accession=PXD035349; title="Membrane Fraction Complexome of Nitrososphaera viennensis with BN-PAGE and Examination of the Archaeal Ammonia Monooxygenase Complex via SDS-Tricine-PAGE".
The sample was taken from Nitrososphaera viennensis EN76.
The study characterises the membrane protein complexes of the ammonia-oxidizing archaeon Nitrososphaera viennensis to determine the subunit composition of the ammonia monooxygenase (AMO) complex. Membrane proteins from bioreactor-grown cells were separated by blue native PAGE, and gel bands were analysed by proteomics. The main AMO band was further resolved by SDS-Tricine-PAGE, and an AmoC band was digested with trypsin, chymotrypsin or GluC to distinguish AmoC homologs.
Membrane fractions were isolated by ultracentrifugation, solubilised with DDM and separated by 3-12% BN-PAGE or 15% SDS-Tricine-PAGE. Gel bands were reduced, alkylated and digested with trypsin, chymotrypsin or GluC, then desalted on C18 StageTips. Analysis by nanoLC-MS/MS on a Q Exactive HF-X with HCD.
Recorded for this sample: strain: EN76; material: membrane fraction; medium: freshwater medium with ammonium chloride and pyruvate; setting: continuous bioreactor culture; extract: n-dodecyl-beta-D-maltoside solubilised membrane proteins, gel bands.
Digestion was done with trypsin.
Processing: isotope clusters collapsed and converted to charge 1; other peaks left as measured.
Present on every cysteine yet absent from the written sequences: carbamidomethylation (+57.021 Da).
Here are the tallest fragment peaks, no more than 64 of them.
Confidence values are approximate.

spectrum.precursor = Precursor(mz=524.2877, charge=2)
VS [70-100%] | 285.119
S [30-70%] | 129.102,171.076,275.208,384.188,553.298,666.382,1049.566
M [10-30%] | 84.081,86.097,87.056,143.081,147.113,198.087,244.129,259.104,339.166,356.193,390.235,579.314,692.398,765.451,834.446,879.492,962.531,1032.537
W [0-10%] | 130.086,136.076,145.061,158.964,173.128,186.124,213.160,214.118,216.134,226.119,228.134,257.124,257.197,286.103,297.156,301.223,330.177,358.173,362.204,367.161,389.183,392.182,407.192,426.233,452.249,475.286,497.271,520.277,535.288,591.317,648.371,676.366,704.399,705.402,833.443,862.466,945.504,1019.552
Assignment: SKEIDISGAK - 0.90
Modifications: none; Mass error: +0.1 ppm; Bonds covered: 4 of 9; Protein match: Putative blue (Type 1) copper domain protein (NVIE_027550, A0A060HVG4); Protein positions: 140-149; Protein's organism: Nitrososphaera viennensis; Neutral mass: 1046.561 Da
Peak annotations:
* 84.081 = imm K-NH3
* 86.097 = imm L/I
* 129.102 = y1-H2O
* 130.086 = y1-NH3
* 147.113 = y1
* 216.134 = b2
* 362.204 = y4
* 475.286 = y5